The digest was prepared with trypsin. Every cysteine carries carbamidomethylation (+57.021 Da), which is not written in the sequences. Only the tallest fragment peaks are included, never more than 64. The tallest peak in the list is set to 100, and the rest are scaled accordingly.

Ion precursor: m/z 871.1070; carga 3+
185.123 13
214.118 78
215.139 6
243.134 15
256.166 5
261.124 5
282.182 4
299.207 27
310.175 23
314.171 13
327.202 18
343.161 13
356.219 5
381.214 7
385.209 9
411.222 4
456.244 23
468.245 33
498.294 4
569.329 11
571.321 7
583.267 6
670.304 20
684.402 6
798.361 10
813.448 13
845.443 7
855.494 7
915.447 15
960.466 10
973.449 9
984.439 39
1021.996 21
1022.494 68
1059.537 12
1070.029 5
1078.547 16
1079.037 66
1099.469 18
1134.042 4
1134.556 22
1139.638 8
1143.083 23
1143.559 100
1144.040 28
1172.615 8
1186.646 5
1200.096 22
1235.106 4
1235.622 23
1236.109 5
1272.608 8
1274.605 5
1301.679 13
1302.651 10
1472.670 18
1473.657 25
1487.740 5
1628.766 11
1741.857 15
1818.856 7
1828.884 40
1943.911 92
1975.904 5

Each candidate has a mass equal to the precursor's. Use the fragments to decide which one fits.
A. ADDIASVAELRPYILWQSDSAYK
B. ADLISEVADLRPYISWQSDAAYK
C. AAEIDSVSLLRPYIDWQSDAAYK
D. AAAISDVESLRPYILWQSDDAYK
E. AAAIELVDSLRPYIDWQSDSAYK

E, which is AAAIELVDSLRPYIDWQSDSAYK. Number of matched b and y ions: 7 for A, 2 for B, 4 for C, 5 for D and 20 for E.

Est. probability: 99%
Explained peaks: 214.118: b3 | 215.139: internal-IE-CO | 243.134: internal-IE | 256.166: internal-AAI | 261.124: internal-PY | 299.207: a4 | 310.175: y2 | 314.171: internal-AIE | 327.202: b4 | 356.219: internal-IEL | 381.214: y3 | 385.209: internal-AAIE | 456.244: b5 | 468.245: y4 | 569.329: b6 | 583.267: y5 | 670.304: y6 | 798.361: y7 | 984.439: y8 | 1021.996: y17++ | 1070.029: y18-NH3++ | 1099.469: y9 | 1134.042: y19-H2O++ | 1139.638: b11 | 1235.106: y21++ | 1472.670: y12 | 1628.766: y13 | 1741.857: y14 | 1828.884: y15 | 1943.911: y16